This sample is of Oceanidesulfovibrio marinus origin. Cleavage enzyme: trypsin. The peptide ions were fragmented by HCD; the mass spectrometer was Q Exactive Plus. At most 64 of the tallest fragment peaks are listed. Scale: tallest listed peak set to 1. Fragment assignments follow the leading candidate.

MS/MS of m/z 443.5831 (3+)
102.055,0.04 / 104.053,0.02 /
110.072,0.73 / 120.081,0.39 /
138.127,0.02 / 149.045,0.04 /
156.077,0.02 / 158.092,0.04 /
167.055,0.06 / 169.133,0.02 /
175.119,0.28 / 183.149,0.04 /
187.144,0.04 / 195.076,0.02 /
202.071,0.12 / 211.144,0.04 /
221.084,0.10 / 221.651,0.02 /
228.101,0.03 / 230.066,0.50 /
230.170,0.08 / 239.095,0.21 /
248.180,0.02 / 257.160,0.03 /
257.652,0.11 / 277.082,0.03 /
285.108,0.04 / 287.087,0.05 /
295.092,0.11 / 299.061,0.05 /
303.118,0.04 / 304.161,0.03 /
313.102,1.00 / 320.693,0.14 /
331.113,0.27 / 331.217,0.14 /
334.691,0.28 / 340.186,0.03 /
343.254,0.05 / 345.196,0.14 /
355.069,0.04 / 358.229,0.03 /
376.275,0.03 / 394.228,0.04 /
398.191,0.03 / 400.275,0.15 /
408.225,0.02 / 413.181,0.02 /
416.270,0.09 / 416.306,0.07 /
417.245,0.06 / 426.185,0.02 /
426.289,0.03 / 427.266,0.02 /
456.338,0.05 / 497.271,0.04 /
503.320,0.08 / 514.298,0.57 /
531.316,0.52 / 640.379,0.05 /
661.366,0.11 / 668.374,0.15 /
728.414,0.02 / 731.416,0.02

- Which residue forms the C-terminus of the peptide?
  Arginine (R).

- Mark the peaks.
  - E immonium, 102.055
- M immonium, 104.053
- H immonium, 110.072
- F immonium, 120.081
- y1-NH3, 158.092
- y1, 175.119
- PL-CO internal, 183.149
- PL internal, 211.144
- intact tag, 230.170
- y4^2+, 257.652
- y2, 304.161
- b4^2+, 334.691
- PLE internal, 340.186
- b1, 343.254
- b2, 400.275
- b5^2+, 408.225
- y3, 417.245
- y4-NH3, 497.271
- a3, 503.320
- y4, 514.298
- b3, 531.316
- a4, 640.379
- y5, 661.366
- b4, 668.374

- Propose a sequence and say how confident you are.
  [TMT6plex]-LGMHFPLER [secure]

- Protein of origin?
  HAD-IIA family hydrolase (E8L03_12150, A0ABX6NJ20), residues 79 to 87; the same sequence is also encoded elsewhere (other genes: 1).

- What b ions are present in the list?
  b1, b2, b3, b4 and b5.